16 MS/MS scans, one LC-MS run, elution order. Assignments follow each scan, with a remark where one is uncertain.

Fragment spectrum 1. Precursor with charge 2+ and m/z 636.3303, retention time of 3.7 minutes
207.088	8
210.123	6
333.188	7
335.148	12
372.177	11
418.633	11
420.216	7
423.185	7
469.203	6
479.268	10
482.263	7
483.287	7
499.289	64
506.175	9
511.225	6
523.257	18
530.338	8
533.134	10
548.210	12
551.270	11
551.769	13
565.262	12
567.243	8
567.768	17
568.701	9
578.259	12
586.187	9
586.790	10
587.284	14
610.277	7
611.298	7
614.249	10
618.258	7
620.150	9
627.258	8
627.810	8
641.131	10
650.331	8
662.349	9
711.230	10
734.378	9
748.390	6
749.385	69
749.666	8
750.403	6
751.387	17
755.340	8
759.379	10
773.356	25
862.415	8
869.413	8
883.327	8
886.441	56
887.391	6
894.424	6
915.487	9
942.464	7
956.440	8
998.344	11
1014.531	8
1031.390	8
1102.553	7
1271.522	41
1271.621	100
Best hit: VASQHSYPLNR [fairly high]
Bonds covered: 6 of 10
Peak assignments: y4 = 499.289; y5 = 662.349; y6 = 749.385; y7 = 886.441; y9^2 = 551.270; y10^2 = 586.790; b5 = 523.257; b6 = 610.277; b7 = 773.356; y4-17 = 482.263; y7-17 = 869.413; b7-18 = 755.340; precursor-17^2 = 627.810; y9^2 13C = 551.769

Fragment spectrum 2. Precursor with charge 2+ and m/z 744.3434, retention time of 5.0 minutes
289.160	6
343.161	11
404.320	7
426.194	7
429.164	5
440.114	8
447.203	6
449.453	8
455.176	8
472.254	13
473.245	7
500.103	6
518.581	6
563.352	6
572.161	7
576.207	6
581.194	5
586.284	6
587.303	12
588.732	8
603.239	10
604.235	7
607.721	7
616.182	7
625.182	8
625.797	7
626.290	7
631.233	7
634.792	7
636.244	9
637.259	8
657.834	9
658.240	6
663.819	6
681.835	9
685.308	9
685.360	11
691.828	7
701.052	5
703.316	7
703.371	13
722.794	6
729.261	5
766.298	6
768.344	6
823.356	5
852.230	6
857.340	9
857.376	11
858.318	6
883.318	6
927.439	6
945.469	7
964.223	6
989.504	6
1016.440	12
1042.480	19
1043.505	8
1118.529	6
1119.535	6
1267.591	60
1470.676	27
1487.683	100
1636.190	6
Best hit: YGPQDNQVNPAER [fairly high]
Bonds covered: 5 of 12
Peak assignments: y4 = 472.254; y5 = 586.284; y6 = 685.360; y9 = 1042.480; y11 = 1267.591; b9 = 1016.440; y11-17^2 = 625.797; b6-17 = 658.240; precursor = 1487.683

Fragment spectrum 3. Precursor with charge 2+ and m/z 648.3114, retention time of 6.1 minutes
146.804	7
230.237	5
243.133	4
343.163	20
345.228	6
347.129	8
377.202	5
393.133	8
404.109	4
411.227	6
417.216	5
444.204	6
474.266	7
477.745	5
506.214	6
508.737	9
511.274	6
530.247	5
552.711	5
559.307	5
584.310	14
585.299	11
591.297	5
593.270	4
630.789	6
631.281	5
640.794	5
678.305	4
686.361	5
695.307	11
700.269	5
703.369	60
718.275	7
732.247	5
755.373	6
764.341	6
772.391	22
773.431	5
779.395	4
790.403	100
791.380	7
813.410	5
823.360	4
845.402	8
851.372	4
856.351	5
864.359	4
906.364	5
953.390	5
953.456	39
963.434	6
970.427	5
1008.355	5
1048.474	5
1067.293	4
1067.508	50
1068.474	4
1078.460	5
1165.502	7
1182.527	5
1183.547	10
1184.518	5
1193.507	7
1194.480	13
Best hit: LDNYSTQELGR [high]
Bonds covered: 7 of 10
Peak assignments: y3 = 345.228; y4 = 474.266; y6 = 703.369; y7 = 790.403; y8 = 953.456; y9 = 1067.508; y10 = 1182.527; b3 = 343.163; y5-18 = 584.310; y5-17 = 585.299; y7-18 = 772.391; y10-17 = 1165.502; int. EL = 243.133

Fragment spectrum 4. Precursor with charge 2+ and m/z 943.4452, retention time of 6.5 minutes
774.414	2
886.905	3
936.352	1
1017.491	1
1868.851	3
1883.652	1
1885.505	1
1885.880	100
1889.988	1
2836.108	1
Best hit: LPDQQDTAQDASVEVNR [low]
Peak assignments: y7 = 774.414; y9 = 1017.491; y16^2 = 886.905; precursor = 1885.880

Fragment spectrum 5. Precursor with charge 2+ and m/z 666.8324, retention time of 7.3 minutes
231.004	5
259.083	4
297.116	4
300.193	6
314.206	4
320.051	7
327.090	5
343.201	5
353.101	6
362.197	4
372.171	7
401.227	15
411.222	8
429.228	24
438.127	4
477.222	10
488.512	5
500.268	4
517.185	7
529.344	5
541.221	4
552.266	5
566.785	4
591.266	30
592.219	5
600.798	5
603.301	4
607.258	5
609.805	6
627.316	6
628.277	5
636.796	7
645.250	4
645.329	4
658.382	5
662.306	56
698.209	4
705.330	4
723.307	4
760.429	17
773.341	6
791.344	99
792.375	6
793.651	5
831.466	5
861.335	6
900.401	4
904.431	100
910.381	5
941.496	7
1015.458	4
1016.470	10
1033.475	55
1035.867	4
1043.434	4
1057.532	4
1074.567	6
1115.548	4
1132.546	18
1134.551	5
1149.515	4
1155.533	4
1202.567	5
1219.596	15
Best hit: LSVELEANDSQK [high]
Bonds covered: 9 of 11
Peak assignments: y3 = 362.197; y4 = 477.222; y5 = 591.266; y6 = 662.306; y7 = 791.344; y8 = 904.431; y9 = 1033.475; y10 = 1132.546; y10^2 = 566.785; y11 = 1219.596; b3 = 300.193; b4 = 429.228; y7-18 = 773.341; y9-18 = 1015.458; y9-17 = 1016.470; y11-17 = 1202.567; b4-18 = 411.222; int. ELE = 372.171

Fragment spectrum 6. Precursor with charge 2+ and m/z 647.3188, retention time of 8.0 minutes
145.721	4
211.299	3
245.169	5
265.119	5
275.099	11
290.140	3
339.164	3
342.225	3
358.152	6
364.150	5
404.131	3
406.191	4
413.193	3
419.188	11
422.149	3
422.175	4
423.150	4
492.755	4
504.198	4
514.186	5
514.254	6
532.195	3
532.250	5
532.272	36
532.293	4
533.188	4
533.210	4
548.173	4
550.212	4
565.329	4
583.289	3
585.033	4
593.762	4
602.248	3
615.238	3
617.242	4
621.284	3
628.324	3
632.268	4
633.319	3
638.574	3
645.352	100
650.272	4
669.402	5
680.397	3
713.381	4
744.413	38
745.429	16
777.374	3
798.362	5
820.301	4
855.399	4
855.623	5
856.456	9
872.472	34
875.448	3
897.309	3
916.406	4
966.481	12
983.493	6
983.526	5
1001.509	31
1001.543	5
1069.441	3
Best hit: EYEQVIIEDR [high]
Bonds covered: 7 of 9
Peak assignments: y2 = 290.140; y3 = 419.188; y4 = 532.272; y5 = 645.352; y6 = 744.413; y7 = 872.472; y8 = 1001.543; b3 = 422.149; b4 = 550.212; b7 = 875.448; y4-18 = 514.254; y5-17 = 628.324; y8-18 = 983.526; y8-17^2 = 492.755; b2-18 = 275.099; b4-18 = 532.195; b4-17 = 533.188; b5-17 = 632.268; a2 = 265.119

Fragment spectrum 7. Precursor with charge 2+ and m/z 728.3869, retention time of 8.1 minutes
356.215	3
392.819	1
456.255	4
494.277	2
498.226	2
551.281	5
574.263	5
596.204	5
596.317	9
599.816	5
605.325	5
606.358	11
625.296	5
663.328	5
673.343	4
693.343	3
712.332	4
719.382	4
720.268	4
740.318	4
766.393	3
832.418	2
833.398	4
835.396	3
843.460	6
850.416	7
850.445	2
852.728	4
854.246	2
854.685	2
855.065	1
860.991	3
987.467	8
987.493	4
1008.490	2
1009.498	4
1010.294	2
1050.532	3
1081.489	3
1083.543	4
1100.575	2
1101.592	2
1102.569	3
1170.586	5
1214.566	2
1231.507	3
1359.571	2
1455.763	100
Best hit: LEIIHGTEDLSTK [fairly high]
Bonds covered: 4 of 12
Peak assignments: y8 = 850.416; y9 = 987.467; b3 = 356.215; b5 = 606.358; b9 = 1008.490; y8-17 = 833.398; y10-17 = 1083.543; y12-17^2 = 663.328; precursor-18^2 = 719.382; precursor = 1455.763

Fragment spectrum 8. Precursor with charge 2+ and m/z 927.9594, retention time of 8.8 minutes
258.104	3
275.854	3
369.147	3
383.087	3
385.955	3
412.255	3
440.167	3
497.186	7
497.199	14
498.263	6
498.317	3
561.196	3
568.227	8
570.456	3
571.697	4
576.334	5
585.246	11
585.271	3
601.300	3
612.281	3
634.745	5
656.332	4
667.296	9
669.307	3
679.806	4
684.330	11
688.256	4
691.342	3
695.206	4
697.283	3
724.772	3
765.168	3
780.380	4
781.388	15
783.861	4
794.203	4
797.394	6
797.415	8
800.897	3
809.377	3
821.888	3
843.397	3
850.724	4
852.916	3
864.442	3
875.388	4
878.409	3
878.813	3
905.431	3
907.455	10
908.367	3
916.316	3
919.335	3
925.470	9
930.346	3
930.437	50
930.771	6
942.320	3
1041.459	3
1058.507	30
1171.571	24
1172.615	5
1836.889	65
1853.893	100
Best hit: QQQEAVLQPEDIEAEK [fairly high]
Bonds covered: 4 of 15
Peak assignments: y8 = 930.437; y9 = 1058.507; y10 = 1171.571; b5 = 585.271; b6 = 684.330; b7 = 797.415; b8 = 925.470; y9-17 = 1041.459; b4-17 = 497.199; b5-17 = 568.227; b6-17 = 667.296; b7-17 = 780.380; b8-18 = 907.455; a6 = 656.332; int. AVLQ = 412.255

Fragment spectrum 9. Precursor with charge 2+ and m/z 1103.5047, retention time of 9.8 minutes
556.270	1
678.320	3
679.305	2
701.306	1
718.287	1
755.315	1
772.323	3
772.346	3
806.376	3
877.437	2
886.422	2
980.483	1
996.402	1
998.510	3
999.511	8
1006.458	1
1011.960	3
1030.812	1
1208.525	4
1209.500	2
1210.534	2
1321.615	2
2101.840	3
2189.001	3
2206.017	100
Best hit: IAQNESELISDEAQGDM[+15.9949]ALR [fairly high]
Bonds covered: 7 of 19
Peak assignments: y6 = 678.320; y7 = 806.376; y9 = 1006.458; y11 = 1208.525; y12 = 1321.615; b5 = 556.270; b7 = 772.346; b9 = 998.510; b7-17 = 755.315; precursor = 2206.017

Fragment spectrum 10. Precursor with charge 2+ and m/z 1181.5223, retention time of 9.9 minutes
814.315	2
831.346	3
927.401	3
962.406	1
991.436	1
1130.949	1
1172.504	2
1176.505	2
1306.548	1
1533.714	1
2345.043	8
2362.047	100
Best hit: QQDSESGVLIEDVNEDDVQSR [low]
Peak assignments: y8 = 962.406; y10 = 1176.505; b8 = 831.346; b8-17 = 814.315; b9-17 = 927.401

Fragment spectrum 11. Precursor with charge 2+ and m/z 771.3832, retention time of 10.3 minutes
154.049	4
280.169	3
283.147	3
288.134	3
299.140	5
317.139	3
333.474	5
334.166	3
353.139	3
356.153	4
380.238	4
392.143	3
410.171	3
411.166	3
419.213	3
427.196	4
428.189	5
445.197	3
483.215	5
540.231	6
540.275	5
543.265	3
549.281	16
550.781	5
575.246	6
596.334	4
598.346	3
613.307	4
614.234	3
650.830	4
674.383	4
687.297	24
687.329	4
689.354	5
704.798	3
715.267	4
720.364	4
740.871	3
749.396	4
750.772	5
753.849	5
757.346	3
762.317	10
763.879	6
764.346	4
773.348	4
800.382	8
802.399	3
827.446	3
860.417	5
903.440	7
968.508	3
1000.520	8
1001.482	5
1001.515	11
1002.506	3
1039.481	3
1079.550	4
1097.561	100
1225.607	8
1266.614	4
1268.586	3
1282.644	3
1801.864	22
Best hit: SATGQPVTIFYSDR [high]
Bonds covered: 7 of 13
Peak assignments: y4 = 540.231; y5 = 687.297; y6 = 800.382; y8 = 1000.520; y9 = 1097.561; y9^2 = 549.281; y10 = 1225.607; y10^2 = 613.307; y11 = 1282.644; b4 = 317.139; b5 = 445.197; b10 = 1002.506; y9-18 = 1079.550; y9-18^2 = 540.275; b4-18 = 299.140; b5-18 = 427.196

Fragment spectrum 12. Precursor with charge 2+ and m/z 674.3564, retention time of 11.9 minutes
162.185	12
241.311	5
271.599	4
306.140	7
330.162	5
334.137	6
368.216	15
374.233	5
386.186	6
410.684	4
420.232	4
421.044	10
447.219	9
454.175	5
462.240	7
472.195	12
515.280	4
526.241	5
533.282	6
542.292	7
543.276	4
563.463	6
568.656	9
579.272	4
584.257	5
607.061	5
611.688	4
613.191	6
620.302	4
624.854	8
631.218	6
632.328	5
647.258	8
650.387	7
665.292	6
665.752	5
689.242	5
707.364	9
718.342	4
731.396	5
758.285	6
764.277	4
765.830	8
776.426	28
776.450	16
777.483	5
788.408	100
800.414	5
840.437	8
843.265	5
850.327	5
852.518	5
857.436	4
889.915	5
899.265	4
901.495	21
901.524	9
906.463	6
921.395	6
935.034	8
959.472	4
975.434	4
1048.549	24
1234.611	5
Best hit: LGEFLGVDAVAEK [high]
Bonds covered: 6 of 12
Peak assignments: y6 = 632.328; y7 = 731.396; y8 = 788.408; y9 = 901.495; y10 = 1048.549; y12 = 1234.611; b4 = 447.219; y3-17 = 330.162; b5-18 = 542.292; int. GEF = 334.137

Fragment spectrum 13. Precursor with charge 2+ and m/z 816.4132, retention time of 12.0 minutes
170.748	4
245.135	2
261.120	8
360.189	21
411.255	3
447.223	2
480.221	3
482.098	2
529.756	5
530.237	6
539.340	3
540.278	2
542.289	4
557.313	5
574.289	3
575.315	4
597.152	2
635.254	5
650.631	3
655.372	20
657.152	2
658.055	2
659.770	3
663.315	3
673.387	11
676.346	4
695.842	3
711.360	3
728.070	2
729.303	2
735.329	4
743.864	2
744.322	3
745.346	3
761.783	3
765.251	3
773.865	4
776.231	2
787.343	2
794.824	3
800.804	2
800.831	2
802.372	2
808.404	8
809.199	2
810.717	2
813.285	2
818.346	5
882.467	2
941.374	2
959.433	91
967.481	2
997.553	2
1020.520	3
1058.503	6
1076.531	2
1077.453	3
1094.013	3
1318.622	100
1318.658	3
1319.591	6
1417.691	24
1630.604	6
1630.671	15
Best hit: LTVPYVPQVTDEDR [fairly high]
Bonds covered: 6 of 13
Peak assignments: y5 = 635.254; y8 = 959.433; y8^2 = 480.221; y9 = 1058.503; y9^2 = 529.756; y11 = 1318.622; y12 = 1417.691; b4 = 411.255; b6 = 673.387; b9 = 997.553; b6-18 = 655.372; int. PY = 261.120; int. VPY = 360.189

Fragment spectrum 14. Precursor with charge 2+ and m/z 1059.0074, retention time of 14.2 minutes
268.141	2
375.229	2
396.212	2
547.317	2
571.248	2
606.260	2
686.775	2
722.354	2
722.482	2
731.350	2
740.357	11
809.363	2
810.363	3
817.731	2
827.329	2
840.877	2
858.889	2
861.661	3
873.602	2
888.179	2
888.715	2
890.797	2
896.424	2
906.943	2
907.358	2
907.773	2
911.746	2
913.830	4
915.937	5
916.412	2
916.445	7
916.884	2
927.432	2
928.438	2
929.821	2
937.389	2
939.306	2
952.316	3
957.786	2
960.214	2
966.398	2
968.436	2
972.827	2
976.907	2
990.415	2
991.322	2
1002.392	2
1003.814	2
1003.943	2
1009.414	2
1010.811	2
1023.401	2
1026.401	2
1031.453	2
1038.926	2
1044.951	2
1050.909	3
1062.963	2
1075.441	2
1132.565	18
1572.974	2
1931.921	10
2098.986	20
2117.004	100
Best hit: ANTPAADVSSAPLEEMASSLR [fairly high]
Bonds covered: 5 of 20
Peak assignments: y3 = 375.229; y10 = 1132.565; y18^2 = 915.937; y19 = 1931.921; b8 = 740.357; y17-17^2 = 858.889; y18-18^2 = 906.943; b8-18 = 722.354; b9-18 = 809.363; b9-17 = 810.363; b10-18 = 896.424; b11-17 = 968.436; precursor = 2117.004; y18^2 13C = 916.445

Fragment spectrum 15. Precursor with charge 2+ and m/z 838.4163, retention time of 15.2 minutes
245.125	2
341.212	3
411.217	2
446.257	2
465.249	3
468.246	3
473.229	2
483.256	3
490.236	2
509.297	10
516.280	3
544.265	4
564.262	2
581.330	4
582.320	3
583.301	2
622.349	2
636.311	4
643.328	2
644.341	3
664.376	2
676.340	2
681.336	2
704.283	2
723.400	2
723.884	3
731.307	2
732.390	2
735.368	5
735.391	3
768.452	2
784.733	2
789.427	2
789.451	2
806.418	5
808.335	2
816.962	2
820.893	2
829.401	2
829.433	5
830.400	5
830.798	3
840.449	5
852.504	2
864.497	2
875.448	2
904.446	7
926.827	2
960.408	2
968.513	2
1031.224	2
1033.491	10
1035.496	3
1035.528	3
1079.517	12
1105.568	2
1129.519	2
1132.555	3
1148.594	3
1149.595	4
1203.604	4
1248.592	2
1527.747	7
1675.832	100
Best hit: FPDLAVEDLETDALK [fairly high]
Bonds covered: 9 of 14
Peak assignments: y4 = 446.257; y6 = 676.340; y7 = 789.427; y8 = 904.446; y9 = 1033.491; y10 = 1132.555; y11 = 1203.604; b2 = 245.125; b4 = 473.229; b5 = 544.265; b6 = 643.328; b10 = 1129.519; precursor-18^2 = 829.401
Likely also present: IVQSVIQTAVDQFAR, charge 2, m/z 837.95; its peaks: b3 = 341.212; y6 = 735.368; b7 = 768.452; y10 = 1148.594

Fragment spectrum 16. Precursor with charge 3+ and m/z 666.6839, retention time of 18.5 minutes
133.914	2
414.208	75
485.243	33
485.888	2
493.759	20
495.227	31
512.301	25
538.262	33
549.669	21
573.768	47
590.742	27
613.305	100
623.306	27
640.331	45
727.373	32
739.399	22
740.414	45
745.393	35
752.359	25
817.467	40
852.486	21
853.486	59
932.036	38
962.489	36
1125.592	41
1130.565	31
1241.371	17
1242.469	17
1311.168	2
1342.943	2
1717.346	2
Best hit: HIYAQLFSWIVEHINK [fairly high]
Bonds covered: 7 of 15
Peak assignments: y5 = 640.331; y6 = 739.399; y7 = 852.486; y9 = 1125.592; b3 = 414.208; b4 = 485.243; b5 = 613.305; y5-17 = 623.306

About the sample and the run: The sample under study is from Mus musculus. The study maps the interaction partners of the meiotic protein TESMIN in mouse testicular germ cells. Transgenic mice expressing TESMIN fused to BioID2 or TurboID, on Tesmin knockout or heterozygous backgrounds, were compared with wild type. Anti-FLAG immunoprecipitation and streptavidin pull-down of biotinylated proteins were followed by mass spectrometry; biotin was supplied in culture medium or by injection. Proteins were proteolysed with trypsin. Acquired on timsTOF Pro.